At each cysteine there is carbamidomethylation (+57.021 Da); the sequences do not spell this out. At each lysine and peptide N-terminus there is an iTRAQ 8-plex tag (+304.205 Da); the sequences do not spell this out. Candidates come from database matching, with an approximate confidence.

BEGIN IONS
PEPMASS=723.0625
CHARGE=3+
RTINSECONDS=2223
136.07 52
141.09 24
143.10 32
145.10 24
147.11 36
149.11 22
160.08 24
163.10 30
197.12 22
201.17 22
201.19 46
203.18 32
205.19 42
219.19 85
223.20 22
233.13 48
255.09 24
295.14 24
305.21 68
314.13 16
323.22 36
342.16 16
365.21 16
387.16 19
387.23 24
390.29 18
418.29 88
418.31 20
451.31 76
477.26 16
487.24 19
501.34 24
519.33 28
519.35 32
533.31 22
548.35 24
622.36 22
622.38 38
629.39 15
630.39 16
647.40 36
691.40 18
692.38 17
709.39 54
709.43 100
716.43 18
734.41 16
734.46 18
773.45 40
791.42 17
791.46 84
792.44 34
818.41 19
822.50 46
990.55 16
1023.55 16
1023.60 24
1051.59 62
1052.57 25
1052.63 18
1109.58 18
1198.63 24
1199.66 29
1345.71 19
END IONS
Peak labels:
m/z 418.29: b1
m/z 451.31: y1
m/z 501.34: b2-H2O
m/z 519.35: b2
m/z 622.38: y3
m/z 629.39: b3-H2O
m/z 647.40: b3
m/z 691.40: y4-H2O
m/z 692.38: y4-NH3
m/z 709.43: y4
m/z 716.43: b4-H2O
m/z 773.45: b5-H2O
m/z 791.46: b5
m/z 822.50: y5
m/z 1051.59: b7
m/z 1198.63: b8
m/z 1345.71: b9
Leading candidate: LTQSGPYFFISGNK (firm)
Modifications: only the fixed ones
Explained intensity: 36%
Bonds covered: 10 of 13
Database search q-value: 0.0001
Measured neutral mass: 2166.166 Da
Residues whose order the peaks leave open: S4-G5, P6-Y7, G12-N13

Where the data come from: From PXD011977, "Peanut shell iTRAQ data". The sample was prepared from Arachis hypogaea. Conditions of this sample: run type: fraction series; material: shell; extract: high-pH reversed-phase peptide fraction; itraq channels: mixed treatment conditions. The digestion used trypsin. Which instrument? TripleTOF 5600.